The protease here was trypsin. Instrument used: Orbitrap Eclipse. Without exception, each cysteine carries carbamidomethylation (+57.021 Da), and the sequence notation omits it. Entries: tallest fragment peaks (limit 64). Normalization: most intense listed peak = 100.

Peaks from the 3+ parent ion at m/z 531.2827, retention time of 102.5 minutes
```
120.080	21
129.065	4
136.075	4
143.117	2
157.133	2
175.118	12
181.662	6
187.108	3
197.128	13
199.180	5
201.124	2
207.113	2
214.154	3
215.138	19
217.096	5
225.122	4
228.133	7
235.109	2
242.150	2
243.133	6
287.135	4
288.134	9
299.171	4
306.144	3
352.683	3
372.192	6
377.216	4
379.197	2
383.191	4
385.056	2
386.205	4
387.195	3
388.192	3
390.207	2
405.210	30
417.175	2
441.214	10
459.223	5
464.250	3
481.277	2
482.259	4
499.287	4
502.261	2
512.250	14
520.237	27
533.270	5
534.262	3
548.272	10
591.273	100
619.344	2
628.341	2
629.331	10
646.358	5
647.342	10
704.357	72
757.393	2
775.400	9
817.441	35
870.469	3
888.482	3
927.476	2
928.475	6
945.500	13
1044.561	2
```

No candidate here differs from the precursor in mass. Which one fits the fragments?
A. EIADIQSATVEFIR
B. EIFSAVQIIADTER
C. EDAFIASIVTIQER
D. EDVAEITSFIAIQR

(B)

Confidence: 99%
Marked peaks: y1 (175.12), y3 (405.21), y4 (520.24), y5 (591.27), y6 (704.36), y6++ (352.68), y7 (817.44), y8 (945.50), y9 (1044.56), b2 (243.13), b3 (390.21), b5 (548.27), b6 (647.34), b7 (775.40), b8 (888.48), y2-NH3 (287.14), y3-H2O (387.20), y8-NH3 (928.48), y8-H2O++ (464.25), b2-H2O (225.12), b3-H2O (372.19), b4-H2O (459.22), b6-H2O (629.33), b7-H2O (757.39), b8-H2O (870.47), a2 (215.14), a6 (619.34), FS-CO internal (207.11), QI-CO internal (214.15), FS-H2O internal (217.10), VQ internal (228.13), FS internal (235.11), QI internal (242.15), FSA-H2O internal (288.13), AVQ internal (299.17), FSA internal (306.14), SAVQ internal (386.21), imm F (120.08)